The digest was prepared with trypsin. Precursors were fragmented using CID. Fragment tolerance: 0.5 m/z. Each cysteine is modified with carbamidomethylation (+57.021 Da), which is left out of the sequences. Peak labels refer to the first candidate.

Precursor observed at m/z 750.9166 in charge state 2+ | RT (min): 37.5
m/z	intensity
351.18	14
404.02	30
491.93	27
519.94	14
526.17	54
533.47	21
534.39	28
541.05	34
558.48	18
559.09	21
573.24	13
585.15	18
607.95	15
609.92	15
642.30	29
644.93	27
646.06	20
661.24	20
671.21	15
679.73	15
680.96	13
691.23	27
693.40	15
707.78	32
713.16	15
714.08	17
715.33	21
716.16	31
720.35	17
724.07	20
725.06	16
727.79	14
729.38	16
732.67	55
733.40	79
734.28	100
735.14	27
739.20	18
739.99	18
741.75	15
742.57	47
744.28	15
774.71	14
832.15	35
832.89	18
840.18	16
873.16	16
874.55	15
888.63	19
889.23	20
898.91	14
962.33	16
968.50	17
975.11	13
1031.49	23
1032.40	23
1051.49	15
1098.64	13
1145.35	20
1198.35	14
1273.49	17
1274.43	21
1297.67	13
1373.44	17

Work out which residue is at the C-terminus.
Lysine [K].

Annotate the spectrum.
404.02: y4
533.47: y5 +E
661.24: y6 +Q
1031.49: y9 +EQL
1273.49: y11 +EI
968.50: b8
1297.67: b11 +ETV
741.75: precursor-H2O++

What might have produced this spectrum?
KVEIEQLQETVGK (high)

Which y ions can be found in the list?
y4, y5, y6, y9 and y11.